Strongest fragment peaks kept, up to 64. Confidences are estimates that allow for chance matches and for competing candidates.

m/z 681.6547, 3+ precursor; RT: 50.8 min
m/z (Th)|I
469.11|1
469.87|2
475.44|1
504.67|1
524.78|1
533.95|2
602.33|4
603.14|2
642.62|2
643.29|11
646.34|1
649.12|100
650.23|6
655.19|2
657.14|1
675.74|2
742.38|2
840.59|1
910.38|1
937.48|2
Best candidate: [+229.1629]-QES[+79.9663]ADHEGPHSLTLGR
Certainty: fairly high, 90%
Modified residues: a TMT 6/10/11-plex tag on the N-terminus and phosphorylation on S3; Formula: C79[13C]4H133N25[15N]O32P; Theoretical neutral mass: 2041.9421 Da; Backbone bonds with an ion: 1 of 15; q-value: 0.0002; From protein: Spectrin beta chain (Sptbn4, Q8VIE5); Order not fixed by the main ion series: Q1-D5, H6-R16
Peak labels: y11^2 at 602.33 | prec-98^3 at 649.12

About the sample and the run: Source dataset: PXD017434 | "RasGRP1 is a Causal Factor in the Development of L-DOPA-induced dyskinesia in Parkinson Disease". organism=Mus musculus. Sample conditions: material: striatum; treatment: L-DOPA; extract: phosphopeptide enrichment (Fe-NTA). The protease used was trypsin. Note that the data were acquired on Orbitrap Fusion with CID fragmentation. Fragments were measured at unit resolution, so match them within 0.5 m/z.